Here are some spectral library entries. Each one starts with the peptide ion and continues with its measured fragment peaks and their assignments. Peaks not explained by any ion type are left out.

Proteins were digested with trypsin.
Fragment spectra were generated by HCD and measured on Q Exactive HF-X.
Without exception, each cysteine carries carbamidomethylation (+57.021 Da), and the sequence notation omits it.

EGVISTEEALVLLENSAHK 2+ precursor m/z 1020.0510
147.11[12%] y1, 187.07[28%] b2, 258.15[11%] a3, 268.13[12%] b3-H2O, 284.18[19%] y2, 286.14[100%] b3,
371.23[17%] a4, 381.22[13%] b4-H2O, 399.23[18%] b4, 442.25[9%] y4, 468.25[13%] b5-H2O, 556.29[22%] y5,
685.34[36%] y6, 798.42[50%] y7, 820.94[10%] y15 2+, 877.48[9%] y16 2+, 898.43[12%] b9-H2O, 911.51[81%] y8,
916.44[20%] b9, 1010.58[54%] y9, 1011.05[10%] precursor-H2O 2+, 1029.52[15%] b10, 1123.66[36%] y10, 1128.59[13%] b11,
1194.70[31%] y11, 1323.74[27%] y12, 1435.76[13%] y13-NH3, 1553.84[20%] y14, 1640.87[33%] y15
Estimated confidence: very strong, 99%